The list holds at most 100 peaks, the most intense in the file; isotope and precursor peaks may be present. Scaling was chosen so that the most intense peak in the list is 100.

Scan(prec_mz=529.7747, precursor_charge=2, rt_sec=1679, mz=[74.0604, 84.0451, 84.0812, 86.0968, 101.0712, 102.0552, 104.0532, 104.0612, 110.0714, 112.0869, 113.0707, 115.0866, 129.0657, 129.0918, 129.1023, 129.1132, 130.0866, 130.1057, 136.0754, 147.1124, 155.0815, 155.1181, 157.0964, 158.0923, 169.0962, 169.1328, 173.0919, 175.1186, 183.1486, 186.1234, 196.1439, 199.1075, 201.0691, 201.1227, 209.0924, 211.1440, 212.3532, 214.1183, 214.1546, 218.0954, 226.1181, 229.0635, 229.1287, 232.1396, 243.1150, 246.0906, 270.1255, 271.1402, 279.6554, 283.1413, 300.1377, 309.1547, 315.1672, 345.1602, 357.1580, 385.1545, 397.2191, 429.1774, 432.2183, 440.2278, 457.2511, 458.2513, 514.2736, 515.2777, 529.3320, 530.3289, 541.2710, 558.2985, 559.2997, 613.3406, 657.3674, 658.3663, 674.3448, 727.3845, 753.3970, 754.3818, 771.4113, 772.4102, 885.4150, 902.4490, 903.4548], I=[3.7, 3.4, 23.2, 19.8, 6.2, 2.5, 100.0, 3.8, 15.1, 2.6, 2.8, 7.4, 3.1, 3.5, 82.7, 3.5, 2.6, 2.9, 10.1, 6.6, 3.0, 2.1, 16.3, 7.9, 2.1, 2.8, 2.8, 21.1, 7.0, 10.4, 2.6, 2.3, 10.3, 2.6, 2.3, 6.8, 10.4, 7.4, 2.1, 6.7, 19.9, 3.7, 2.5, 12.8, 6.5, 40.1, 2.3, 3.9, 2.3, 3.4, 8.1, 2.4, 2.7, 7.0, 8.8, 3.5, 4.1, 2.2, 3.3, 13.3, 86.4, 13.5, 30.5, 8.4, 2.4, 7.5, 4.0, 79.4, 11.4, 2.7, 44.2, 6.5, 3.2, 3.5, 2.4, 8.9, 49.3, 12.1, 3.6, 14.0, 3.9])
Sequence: GVMNVTPQGR - 0.99
Modified residues: none
Formula: C43H75N15O14S
Monoisotopic mass: 1057.5339 Da
Error: +0.9 ppm
Bond coverage: 7 of 9
Measured neutral mass: 1057.535 Da
Stretches of unproven order: G1-V2, P7-Q8
Annotated peaks:
74.0604	imm T
84.0451	imm Q-NH3
101.0712	imm Q
104.0532	imm M
112.0869	imm R-NH3
129.1023	a2
129.1132	imm R
130.1057	a2 13C
157.0964	b2
158.0923	y1-NH3
175.1186	y1
186.1234	internal NV-CO
199.1075	internal TP
201.1227	internal VT
214.1183	internal NV
218.0954	internal MN-CO
226.1181	internal PQ
232.1396	y2
246.0906	internal MN
270.1255	b3-H2O
271.1402	y5-NH3²⁺
279.6554	y5²⁺
283.1413	internal PQG
315.1672	internal NVT
345.1602	internal VMN
385.1545	b4-NH3
440.2278	y4-NH3
457.2511	y4
458.2513	y4 13C
541.2710	y5-NH3
558.2985	y5
559.2997	y5 13C
657.3674	y6
658.3663	y6 13C
753.3970	y7-H2O
754.3818	y7-NH3
771.4113	y7
772.4102	y7 13C
885.4150	y8-NH3
902.4490	y8
903.4548	y8 13C

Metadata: Taxon: Hyphomicrobium sp. MC8b. Sample conditions: strain: MC8b; material: cells; medium: mineral minimal medium; time: exponential phase; genome: PRJEB40967. Proteins were subjected to digestion with trypsin. The data come from Q Exactive HF.